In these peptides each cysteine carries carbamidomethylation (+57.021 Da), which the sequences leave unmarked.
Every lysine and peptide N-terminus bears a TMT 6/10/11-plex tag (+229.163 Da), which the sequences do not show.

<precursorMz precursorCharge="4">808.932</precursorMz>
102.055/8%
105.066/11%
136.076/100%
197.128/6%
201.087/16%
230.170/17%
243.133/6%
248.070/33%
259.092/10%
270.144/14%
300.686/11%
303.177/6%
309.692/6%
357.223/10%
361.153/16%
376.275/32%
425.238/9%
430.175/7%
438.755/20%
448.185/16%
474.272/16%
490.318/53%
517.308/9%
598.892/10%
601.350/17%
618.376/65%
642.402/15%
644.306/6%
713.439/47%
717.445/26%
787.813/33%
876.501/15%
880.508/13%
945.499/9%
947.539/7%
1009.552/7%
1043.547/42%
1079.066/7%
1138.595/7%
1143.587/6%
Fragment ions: 136.076: immonium Y; 713.439: b5; 1043.547: y17(2+); 230.170: cleaved tag; 642.402: b4; 876.501: b6; 517.308: y5; 945.499: y9; 102.055: immonium E; 1079.066: y18(2+); 947.539: b7; 1143.587: y19(2+); 303.177: y3
First choice: DILAAYAEAPDEKLEEAGEEITLAGR (probable)
Matched intensity: 38%
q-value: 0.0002
Protein match: Lysine--tRNA ligase (lysS, A0ABX6NL36)
Residues: 45-70
Precursor neutral mass: 3231.699 Da

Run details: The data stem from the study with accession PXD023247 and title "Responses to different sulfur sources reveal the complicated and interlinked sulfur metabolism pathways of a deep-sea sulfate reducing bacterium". Taxon: Oceanidesulfovibrio marinus. Recorded for this sample: run type: fraction series; strain: CS1; material: cells. For digestion, trypsin was used. Fragmentation: HCD; instrument: Q Exactive Plus.